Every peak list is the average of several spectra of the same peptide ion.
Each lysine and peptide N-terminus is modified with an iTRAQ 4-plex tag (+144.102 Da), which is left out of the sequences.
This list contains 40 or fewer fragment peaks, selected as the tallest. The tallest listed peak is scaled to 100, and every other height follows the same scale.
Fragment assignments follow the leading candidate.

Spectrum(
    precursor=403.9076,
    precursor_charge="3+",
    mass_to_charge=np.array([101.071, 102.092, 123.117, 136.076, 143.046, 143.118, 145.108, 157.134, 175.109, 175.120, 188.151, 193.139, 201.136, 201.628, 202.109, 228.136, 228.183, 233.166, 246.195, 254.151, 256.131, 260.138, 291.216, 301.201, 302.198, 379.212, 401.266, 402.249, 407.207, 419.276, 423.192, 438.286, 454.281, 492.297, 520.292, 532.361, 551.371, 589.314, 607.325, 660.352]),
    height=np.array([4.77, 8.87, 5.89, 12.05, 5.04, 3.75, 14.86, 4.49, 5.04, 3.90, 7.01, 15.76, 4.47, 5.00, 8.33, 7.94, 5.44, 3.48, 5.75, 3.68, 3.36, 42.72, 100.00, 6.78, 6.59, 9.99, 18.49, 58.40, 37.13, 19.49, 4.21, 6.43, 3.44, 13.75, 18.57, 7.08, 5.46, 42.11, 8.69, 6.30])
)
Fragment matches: imm Q = 101.071; whole tag = 145.108; y2-NH3^2 = 201.628; b1 = 260.138; y1 = 291.216; a2 = 379.212; y2-H2O = 401.266; b2 = 407.207; y2 = 419.276; a3 = 492.297; b3 = 520.292; y3 = 532.361; b4-H2O = 589.314; b4 = 607.325; b5-H2O = 660.352
Peptide call: DFLSALQK (confidence 99%)
Modifications: only the fixed ones | Intensity explained: 63% | Bonds covered: 7 of 7 | Order not fixed by the main ion series: none

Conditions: The sample under study is from Plasmodium falciparum. Which fragmentation method? HCD.